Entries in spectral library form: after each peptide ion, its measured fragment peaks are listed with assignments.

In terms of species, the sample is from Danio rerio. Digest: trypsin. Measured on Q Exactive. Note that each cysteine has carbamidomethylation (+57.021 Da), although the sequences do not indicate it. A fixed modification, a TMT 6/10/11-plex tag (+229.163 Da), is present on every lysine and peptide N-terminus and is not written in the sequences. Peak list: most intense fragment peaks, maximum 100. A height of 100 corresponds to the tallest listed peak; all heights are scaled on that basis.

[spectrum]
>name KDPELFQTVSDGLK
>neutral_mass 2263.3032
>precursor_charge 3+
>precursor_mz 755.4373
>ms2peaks
120.0812 29 <imm. F>, 136.0760 11, 173.1292 6, 175.1193 7, 175.1566 9, 188.1600 5, 225.0436 9, 230.1704 100 <whole tag>, 239.0956 7, 301.2438 9
315.7386 18, 329.2388 7, 340.1867 6 <int(PEL)>, 351.2274 7, 351.7312 95 <b2 2+>, 376.2754 65 <y1>, 443.2802 7, 444.2841 9, 450.7819 10, 464.7780 44 <b4 2+>
473.3313 7, 489.3602 18 <y2>, 507.3223 8, 521.3233 20 <b5 2+>, 545.3345 9, 546.3806 69 <y3>, 547.3402 6, 580.8586 10, 594.8568 8 <b6 2+>, 603.3654 7
658.8859 35 <b7 2+>, 700.4045 18 <b8-H2O 2+>, 702.4554 43 <b2>, 748.4413 48 <y5>, 749.4352 8 <precursor-H2O 3+>, 847.5059 26 <y6>, 948.5603 7 <y7>, 1041.6292 8 <b5>
P(correct): 0.99

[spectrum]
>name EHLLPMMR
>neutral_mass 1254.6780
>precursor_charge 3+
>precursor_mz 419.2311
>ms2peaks
102.0557 1 <imm. E>, 103.0549 3, 104.0533 7 <imm. M>, 110.0717 45 <imm. H>, 112.0875 5 <imm. R-NH3>, 115.0870 4, 116.0709 5, 120.0811 25, 136.0758 2, 149.0235 29
149.0295 1, 153.1024 20, 156.0770 1, 158.0926 9 <y1-NH3>, 173.1500 4, 174.0694 6, 175.1191 29 <y1>, 175.1564 5, 186.1534 3, 187.0903 5
188.1597 4, 201.1058 19 <int(PM-CO)>, 211.1446 1 <int(LP)>, 223.1557 2, 225.6370 1, 229.1008 16 <int(PM)>, 229.1671 1, 230.1703 48 <whole tag>, 234.6421 21, 234.6531 1
235.0932 7 <int(MM-CO)>, 246.1266 2, 247.1965 3, 248.1809 7, 248.6398 8 <b2 2+>, 255.1450 1, 257.1715 2, 263.0889 3 <int(MM)>, 264.1374 1, 267.6305 1 <y4 2+>
271.1228 1, 273.2122 1, 289.1330 16 <y2-NH3>, 301.2444 1, 306.1594 10 <y2>, 329.2385 2, 331.2179 25 <a1>, 343.2548 4, 358.2105 3, 359.2127 81 <b1>
360.1414 2 <int(PMM)>, 369.1595 1, 376.2758 18, 388.2551 1, 402.1629 2, 416.2504 3, 430.2862 1, 437.2002 16 <y3>, 452.2832 4, 458.2802 6
468.2772 37 <a2>, 495.2691 3, 496.2720 100 <b2>, 500.2001 1, 501.3236 1, 513.3334 1, 517.2264 10 <y4-NH3>, 529.3186 11, 529.3540 1, 534.2530 47 <y4>
581.3620 8 <a3>, 600.3546 4, 609.3559 8 <b3>, 628.3292 5, 647.3372 5 <y5>, 679.4263 1
P(correct): 0.99

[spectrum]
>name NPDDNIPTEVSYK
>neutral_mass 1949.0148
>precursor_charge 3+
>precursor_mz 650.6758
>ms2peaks
102.0554 6 <imm. E>, 120.5075 6, 136.0756 7 <imm. Y>, 171.1130 7, 181.0973 7, 230.1703 59 <whole tag>, 310.1400 7 <int(PTE-H2O)>, 328.1507 8 <int(PTE)>, 344.2128 48 <b1>, 376.2763 30 <y1>
539.3389 25 <y2>, 556.2548 8, 556.2938 32 <b3>, 626.3699 62 <y3>, 671.3210 54 <b4>, 725.4406 22 <y4>, 738.9788 7, 757.3700 9 <a5>, 785.3626 100 <b5>, 870.4500 9 <a6>
898.4456 27 <b6>, 930.6289 7, 955.5243 8 <y6>, 1052.5851 8 <y7>, 1457.1851 8
P(correct): 0.99